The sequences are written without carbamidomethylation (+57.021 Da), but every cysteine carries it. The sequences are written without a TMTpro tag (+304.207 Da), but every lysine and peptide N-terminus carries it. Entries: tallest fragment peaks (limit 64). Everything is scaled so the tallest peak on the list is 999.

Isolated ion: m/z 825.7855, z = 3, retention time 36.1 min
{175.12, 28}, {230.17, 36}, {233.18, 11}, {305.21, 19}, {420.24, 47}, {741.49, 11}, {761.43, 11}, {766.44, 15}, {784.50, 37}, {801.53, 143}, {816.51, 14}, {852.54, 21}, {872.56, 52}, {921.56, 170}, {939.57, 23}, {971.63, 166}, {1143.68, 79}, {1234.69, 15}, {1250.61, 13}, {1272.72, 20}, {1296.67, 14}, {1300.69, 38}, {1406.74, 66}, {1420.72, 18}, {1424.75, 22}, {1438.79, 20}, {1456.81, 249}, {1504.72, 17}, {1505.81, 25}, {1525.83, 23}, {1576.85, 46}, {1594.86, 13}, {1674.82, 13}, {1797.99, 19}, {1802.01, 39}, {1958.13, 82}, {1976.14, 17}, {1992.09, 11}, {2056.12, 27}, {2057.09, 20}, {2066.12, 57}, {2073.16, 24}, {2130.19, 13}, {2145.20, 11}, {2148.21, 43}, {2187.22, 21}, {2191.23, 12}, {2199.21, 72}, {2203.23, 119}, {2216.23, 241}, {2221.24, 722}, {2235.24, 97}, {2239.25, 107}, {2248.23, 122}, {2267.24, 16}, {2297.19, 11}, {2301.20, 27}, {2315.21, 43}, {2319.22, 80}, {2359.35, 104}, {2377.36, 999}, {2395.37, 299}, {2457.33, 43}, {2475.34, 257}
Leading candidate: DKS(+79.97)PSEGDVAPPKR
Posterior probability: 80%
Alternatives: DKSPS(+79.97)EGDVAPPKR, 15%
The site of the modification is ambiguous.
Ions assigned for the first candidate: 175.12 = y1, 801.53 = y4, 872.56 = y5, 971.63 = y6, 1143.68 = y8, 1272.72 = y9, 1456.81 = y11, 2056.12 = y13, 420.24 = b1, 852.54 = b2, 1504.72 = b8, 1674.82 = b10, 784.50 = y4-NH3, 1438.79 = y11-H2O, 1525.83 = y12-H3PO4, 1958.13 = y13-H3PO4, 921.56 = b3-H3PO4, 1234.69 = b6-H3PO4, 1406.74 = b8-H3PO4, 1505.81 = b9-H3PO4, 1576.85 = b10-H3PO4, 2475.34 = p, 305.21 = cleaved tag

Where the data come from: The sample comes from Rattus norvegicus. The sample: material: hippocampus; time: young adult (8 weeks old at start); tmt mix: ethanol gavage and water gavage rats; fraction: 20. The proteins had been digested by trypsin. Spectrometer: Q Exactive HF.